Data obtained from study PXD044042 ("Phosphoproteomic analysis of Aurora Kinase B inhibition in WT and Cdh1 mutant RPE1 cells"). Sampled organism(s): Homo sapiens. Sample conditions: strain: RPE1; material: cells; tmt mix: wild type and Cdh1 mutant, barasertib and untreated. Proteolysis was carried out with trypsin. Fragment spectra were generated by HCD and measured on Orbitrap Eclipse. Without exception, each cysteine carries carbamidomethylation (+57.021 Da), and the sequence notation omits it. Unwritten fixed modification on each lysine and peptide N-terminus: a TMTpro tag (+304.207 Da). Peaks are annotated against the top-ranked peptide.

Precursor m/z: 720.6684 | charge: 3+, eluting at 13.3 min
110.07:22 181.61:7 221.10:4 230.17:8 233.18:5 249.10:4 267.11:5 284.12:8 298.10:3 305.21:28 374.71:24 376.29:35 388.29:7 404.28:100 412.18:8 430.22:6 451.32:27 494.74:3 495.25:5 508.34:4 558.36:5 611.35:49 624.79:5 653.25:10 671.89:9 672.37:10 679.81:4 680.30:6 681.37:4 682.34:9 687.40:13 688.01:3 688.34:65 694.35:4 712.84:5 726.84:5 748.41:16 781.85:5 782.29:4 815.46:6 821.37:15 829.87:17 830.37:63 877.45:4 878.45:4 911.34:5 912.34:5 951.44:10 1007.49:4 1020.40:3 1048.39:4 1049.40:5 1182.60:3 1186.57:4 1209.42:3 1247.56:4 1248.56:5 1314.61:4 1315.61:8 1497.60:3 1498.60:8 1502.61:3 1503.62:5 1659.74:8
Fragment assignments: 451.32 [y1 +K]; 611.35 [y2 +C]; 748.41 [y3 +H]; 374.71 [y3^2+]; 877.45 [y4 +E]; 404.28 [b1 +V]; 558.36 [b3 +PG]; 687.40 [b4 +E]; 815.46 [b5 +Q]; 430.22 [y4-18^2+]; 494.74 [y5-18^2+]; 1247.56 [y8-98]; 829.87 [y12-98^2+]; 1314.61 [b10-98]; 376.29 [a1]; 688.01 [precursor-98^3+]; 249.10 [int EH-18]; 267.11 [int EH]; 284.12 [int PGE]; 298.10 [int HC]; 412.18 [int PGEQ]; 110.07 [imm. H]; 305.21 [tag ion]; 878.45 [y4 13C]; 1248.56 [y8-98 13C]
Best candidate: VPGEQGS[Phospho]DEEHCK, 0.99
Mods: phosphorylation on S7 | Calculated mass: 2158.9851 Da | Matched intensity: 54% | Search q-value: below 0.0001 | Protein: Protein timeless homolog (TIMELESS, Q9UNS1) | Residues: 1115-1127 | Protein's organism: Homo sapiens | Measured neutral mass: 2158.983 Da